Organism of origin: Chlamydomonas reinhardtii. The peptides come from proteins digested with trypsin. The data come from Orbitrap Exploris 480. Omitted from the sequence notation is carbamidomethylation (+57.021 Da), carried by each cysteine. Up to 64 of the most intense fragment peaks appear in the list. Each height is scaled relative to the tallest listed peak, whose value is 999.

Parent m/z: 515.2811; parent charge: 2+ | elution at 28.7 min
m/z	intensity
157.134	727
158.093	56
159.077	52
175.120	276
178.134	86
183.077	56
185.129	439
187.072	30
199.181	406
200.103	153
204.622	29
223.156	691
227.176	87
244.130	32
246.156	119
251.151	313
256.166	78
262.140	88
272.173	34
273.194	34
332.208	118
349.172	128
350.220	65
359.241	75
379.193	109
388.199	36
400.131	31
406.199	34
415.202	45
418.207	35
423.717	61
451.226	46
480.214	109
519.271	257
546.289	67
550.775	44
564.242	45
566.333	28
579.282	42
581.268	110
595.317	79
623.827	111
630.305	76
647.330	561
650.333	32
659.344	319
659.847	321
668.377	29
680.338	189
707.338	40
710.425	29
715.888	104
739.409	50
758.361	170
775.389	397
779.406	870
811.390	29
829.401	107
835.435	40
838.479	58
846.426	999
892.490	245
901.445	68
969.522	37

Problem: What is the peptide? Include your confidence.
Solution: HIVVYGADR
P(correct): 90%

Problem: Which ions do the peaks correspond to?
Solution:
y1 +R 175.120
y4 +GAD 418.207
y5 +Y 581.268
y6 +V 680.338
y7 +V 779.406
y8 +I 892.490
b2 +HI 251.151
b3 +V 350.220
y1-NH3 158.093
y5-NH3 564.242
b3-H2O 332.208
a2 223.156
Another precursor seems to contribute: ALAQQCLAR, charge 2, m/z 515.78; its peaks: b2 185.129, y2 246.156, b3 256.166, y3 359.241, y4 519.271, y5 647.330, y6 775.389, y7 846.426